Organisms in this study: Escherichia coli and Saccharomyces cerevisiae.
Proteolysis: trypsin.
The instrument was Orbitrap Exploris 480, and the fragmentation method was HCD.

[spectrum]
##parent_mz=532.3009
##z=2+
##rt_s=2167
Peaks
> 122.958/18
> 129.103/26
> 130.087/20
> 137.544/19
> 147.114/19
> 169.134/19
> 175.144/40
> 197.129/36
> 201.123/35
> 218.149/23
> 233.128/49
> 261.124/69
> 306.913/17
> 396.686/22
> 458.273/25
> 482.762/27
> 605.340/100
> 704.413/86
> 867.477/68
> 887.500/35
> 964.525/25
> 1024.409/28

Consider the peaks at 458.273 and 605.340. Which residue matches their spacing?
The gap is 147.067, which matches phenylalanine (F), residue mass 147.068.

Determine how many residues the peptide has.
A total of 9 residues.

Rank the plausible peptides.
VPYVFVPSR
Confidence: 99%

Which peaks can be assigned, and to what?
605.340 (y5); 704.413 (y6); 261.124 (int PY); 867.477 (y7); 233.128 (int PY-CO); 197.129 (b2); 482.762 (y8++); 964.525 (y8); 458.273 (y4); 169.134 (a2)

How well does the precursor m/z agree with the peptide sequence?
Calculated m/z 532.3004 implies an error of +1.0 ppm.

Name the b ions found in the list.
b2.

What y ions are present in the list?
y4, y5, y6, y7 and y8.

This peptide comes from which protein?
13 kDa ribonucleoprotein-associated protein (SNU13, P39990, Saccharomyces cerevisiae), residues 76 to 84.